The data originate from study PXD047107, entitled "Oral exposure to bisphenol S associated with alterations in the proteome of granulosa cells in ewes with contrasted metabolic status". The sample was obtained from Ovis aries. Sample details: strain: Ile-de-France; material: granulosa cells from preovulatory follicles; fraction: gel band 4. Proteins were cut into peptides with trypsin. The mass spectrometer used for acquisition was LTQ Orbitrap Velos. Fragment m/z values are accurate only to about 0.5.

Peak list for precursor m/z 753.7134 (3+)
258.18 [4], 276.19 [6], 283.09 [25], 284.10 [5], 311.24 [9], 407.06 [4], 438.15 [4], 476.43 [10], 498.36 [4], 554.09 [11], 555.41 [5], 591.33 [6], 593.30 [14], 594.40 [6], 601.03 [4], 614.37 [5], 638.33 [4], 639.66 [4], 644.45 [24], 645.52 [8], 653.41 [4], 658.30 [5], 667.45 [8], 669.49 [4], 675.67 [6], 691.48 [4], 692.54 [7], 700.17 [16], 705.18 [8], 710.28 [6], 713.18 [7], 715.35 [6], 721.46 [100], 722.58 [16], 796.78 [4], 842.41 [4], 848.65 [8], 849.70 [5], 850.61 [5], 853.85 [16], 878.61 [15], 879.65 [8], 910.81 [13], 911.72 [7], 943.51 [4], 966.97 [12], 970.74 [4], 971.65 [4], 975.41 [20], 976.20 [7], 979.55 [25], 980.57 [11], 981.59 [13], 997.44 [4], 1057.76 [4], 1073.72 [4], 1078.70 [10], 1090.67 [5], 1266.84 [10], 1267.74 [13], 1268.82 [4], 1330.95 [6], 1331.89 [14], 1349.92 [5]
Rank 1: FYQDLKDRDVTFSPASIEK, probability 99%
Modifications: none
Matched intensity: 31%
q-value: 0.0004
Stretches of unproven order: F1-Y2, Q3-D4, K6-D7, R8-D9, F12-S13, P14-A15, S16-I17, E18-K19
Matched peaks:
276.19  y2
476.43  y4
644.45  y6
878.61  y8
979.55  y9
1078.70  y10
1349.92  y12
675.67  y12^2
853.85  y15^2
975.41  y17^2
311.24  b2
667.45  b5
591.33  b9^2
691.48  b11^2
258.18  y2-H2O
645.52  y6 M+1
879.65  y8 M+1
980.57  y9 M+1